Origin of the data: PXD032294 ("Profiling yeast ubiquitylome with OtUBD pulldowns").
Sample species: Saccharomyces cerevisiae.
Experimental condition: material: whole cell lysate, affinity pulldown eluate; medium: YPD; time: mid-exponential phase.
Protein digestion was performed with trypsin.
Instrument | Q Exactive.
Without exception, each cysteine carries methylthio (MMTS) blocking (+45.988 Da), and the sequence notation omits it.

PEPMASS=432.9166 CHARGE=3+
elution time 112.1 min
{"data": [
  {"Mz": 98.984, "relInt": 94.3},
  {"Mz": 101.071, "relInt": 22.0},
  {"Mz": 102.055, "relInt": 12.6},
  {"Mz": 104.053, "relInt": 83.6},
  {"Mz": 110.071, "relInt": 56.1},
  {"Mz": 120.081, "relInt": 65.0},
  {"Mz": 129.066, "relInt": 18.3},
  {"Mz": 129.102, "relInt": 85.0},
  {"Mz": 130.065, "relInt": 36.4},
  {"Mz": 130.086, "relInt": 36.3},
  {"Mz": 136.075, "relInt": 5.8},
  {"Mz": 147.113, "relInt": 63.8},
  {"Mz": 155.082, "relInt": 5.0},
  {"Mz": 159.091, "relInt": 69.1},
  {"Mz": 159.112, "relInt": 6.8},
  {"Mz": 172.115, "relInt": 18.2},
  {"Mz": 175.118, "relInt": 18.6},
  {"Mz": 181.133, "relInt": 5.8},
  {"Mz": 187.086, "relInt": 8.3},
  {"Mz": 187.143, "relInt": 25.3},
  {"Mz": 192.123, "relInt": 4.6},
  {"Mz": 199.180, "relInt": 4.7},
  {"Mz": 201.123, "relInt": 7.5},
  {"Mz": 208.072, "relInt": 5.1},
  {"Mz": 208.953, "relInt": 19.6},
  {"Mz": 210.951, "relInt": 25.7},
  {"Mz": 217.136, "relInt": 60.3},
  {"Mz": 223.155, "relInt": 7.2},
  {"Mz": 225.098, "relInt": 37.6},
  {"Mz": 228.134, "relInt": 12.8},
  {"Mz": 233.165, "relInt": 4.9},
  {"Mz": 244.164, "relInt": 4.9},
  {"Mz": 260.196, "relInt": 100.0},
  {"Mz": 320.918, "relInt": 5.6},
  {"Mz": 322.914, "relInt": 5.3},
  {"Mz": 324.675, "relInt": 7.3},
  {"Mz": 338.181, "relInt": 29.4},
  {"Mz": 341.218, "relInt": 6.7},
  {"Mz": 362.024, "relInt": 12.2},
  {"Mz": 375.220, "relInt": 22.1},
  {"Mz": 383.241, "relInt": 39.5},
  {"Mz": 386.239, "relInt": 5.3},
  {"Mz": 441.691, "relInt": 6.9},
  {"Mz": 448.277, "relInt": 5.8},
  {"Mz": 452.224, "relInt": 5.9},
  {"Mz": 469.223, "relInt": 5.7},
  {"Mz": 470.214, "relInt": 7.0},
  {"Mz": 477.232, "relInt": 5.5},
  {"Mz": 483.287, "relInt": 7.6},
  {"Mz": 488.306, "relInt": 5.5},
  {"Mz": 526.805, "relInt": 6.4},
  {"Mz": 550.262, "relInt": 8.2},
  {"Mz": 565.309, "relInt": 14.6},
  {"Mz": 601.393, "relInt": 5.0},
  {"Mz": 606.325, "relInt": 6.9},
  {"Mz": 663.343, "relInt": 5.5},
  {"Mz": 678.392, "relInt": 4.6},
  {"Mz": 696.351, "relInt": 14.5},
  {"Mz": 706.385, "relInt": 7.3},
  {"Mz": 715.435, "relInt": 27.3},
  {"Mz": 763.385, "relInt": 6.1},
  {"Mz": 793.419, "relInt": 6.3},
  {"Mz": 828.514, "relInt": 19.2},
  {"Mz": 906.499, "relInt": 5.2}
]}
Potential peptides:
* MLSHINIIDLK (very strong, 99%)
Matched intensity: 47%; Cleavages seen: 9 of 10; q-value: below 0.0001; Measured neutral mass: 1295.728 Da
Matched peaks:
mz,ion
147.11,y1
260.20,y2
375.22,y3
488.31,y4
601.39,y5
715.44,y6
828.51,y7
483.29,y8++
526.81,y9++
469.22,b4
696.35,b6
129.10,y1-H2O
130.09,y1-NH3
217.14,a2
338.18,LSH internal
341.22,INI internal
452.22,SHIN internal
104.05,Imm-M
110.07,Imm-H